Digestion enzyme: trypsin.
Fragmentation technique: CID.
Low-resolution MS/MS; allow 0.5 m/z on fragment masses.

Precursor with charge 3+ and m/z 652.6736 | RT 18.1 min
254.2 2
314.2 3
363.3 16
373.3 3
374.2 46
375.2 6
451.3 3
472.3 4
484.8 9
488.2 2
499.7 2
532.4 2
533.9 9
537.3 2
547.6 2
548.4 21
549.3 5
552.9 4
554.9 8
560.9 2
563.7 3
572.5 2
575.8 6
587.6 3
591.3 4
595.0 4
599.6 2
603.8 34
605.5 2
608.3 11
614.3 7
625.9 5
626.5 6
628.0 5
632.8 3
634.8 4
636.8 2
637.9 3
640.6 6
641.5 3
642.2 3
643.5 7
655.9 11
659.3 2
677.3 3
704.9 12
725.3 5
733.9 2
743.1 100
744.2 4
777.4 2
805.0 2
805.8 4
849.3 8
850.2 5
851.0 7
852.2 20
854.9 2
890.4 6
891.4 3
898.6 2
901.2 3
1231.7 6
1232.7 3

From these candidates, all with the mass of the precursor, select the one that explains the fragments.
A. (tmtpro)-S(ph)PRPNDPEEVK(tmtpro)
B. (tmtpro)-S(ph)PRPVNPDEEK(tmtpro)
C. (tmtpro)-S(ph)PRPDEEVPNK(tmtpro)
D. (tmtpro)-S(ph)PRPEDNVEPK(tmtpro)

D; (tmtpro)-S(ph)PRPEDNVEPK(tmtpro).

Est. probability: 0.99
Fragment ions:
b3-H3PO4++ 314.2
y1 451.3
b1 472.3
b6-H3PO4++ 484.8
b6++ 533.9
y2 548.4
y2 iso1 549.3
b9-H3PO4++ 655.9
y3 677.3
b9++ 704.9
b3 725.3
y10++ 743.1
y8 1231.7
y8 iso1 1232.7